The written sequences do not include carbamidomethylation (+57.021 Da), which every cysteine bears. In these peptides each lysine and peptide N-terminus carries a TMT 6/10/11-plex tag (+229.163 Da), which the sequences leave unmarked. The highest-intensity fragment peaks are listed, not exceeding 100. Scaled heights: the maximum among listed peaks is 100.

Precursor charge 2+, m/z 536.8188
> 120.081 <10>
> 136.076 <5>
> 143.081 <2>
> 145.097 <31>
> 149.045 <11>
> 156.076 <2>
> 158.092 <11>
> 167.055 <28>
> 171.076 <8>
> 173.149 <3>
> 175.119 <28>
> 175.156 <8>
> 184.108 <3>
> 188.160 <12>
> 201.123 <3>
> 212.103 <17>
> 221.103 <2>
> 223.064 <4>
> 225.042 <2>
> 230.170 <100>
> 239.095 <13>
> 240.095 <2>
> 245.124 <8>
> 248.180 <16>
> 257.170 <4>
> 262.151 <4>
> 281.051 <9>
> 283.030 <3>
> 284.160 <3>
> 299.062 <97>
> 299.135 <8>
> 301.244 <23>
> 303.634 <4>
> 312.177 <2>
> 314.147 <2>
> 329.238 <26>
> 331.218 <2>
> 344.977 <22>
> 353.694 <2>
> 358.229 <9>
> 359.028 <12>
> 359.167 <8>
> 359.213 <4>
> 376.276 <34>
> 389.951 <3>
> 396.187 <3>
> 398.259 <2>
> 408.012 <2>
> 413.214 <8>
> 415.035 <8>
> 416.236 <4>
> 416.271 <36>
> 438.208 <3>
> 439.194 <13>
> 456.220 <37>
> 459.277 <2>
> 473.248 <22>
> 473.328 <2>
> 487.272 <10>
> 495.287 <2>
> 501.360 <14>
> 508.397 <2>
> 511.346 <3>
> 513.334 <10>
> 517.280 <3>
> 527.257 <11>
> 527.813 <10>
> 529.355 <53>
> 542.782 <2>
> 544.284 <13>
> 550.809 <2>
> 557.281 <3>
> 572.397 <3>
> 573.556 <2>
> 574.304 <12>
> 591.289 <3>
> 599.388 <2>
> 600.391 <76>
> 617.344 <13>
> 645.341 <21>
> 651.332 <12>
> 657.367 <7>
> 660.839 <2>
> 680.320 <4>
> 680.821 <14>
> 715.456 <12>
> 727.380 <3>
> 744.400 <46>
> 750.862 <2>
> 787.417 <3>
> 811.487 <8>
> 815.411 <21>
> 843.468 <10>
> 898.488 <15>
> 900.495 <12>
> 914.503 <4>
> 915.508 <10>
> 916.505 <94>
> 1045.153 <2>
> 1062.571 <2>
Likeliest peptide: VSLAPNSR
P(correct): 0.99
Mods: only the fixed ones
Protein match: Semaphorin-7A (SEMA7A, O75326)
Protein's organism: Homo sapiens
Neutral mass: 1071.623 Da
Peak annotations:
y1-NH3: 158.09
y1: 175.12
intact tag: 230.17
y2-NH3: 245.12
y2: 262.15
int. PNS: 299.14
a1: 301.24
b1: 329.24
y3-NH3: 359.17
b2-H2O: 398.26
b2: 416.27
y4-NH3: 456.22
y4: 473.25
a3: 501.36
b3-H2O: 511.35
y5-NH3: 527.26
parent-H2O++: 527.81
b3: 529.36
y5: 544.28
a4: 572.40
b4: 600.39
y6: 657.37
y7-NH3: 727.38
y7: 744.40
b6: 811.49

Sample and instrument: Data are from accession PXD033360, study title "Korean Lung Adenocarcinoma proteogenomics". Sample origin: Homo sapiens. Conditions of this sample: material: lung tissue; clinical group: never-smoker lung adenocarcinoma without EGFR or ALK alteration; extract: tryptic peptides, high-pH reversed-phase fraction, global proteome; fraction: 4. Digestion enzyme: trypsin. Run on Q Exactive, fragmented with HCD.